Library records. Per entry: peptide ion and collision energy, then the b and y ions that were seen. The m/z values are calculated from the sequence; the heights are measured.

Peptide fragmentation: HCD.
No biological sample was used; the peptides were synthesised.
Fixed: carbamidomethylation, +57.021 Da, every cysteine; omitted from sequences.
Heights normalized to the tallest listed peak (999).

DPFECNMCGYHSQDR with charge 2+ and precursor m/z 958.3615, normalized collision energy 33
175.119 630 y1
213.087 462 b2
290.146 180 y2
360.155 420 b3
418.204 227 y3
489.198 366 b4
505.237 767 y4
642.295 881 y5
649.229 100 b5
714.266 161 y11++
763.272 140 b6
778.787 111 y12++
805.359 148 y6
852.322 159 y13++
862.380 759 y7
894.312 91 b7
900.848 471 y14++
1022.411 999 y8
1153.451 597 y9
1267.494 617 y10
1411.486 80 b11
1427.525 928 y11
1556.568 416 y12
1703.636 170 y13

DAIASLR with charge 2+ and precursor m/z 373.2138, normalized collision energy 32
175.119 136 y1
187.071 246 b2
280.182 39 y5++
288.203 29 y2
300.155 56 b3
315.700 1 y6++
371.193 6 b4
375.235 291 y3
446.272 999 y4
458.225 7 b5
559.356 430 y5
571.309 1 b6
630.393 4 y6

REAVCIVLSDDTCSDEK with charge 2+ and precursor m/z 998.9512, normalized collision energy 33
147.113 872 y1
276.155 787 y2
391.182 294 y3
478.214 370 y4
616.287 218 b5
638.245 140 y5
729.371 389 b6
739.293 502 y6
828.440 859 b7
941.524 690 b8
969.347 153 y8
1028.556 230 b9
1056.379 418 y9
1143.583 628 b10
1169.463 592 y10
1258.610 999 b11
1268.531 184 y11
1359.657 309 b12
1519.688 152 b13
1721.747 517 b15
1850.790 179 b16

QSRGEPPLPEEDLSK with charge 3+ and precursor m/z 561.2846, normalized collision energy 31
147.113 348 y1
216.098 135 b2
234.145 127 y2
279.635 21 b5++
328.162 422 b6++
347.229 35 y3
360.674 43 y6++
372.199 8 b3
376.688 831 b7++
409.201 457 y7++
433.230 147 b8++
462.256 109 y4
546.278 47 b10++
558.263 151 b5
591.298 53 y5
627.317 61 y11++
655.316 195 b6
668.312 14 b12++
720.341 116 y6
768.370 999 b14++
777.394 17 y14++
817.394 706 y7
865.453 218 b8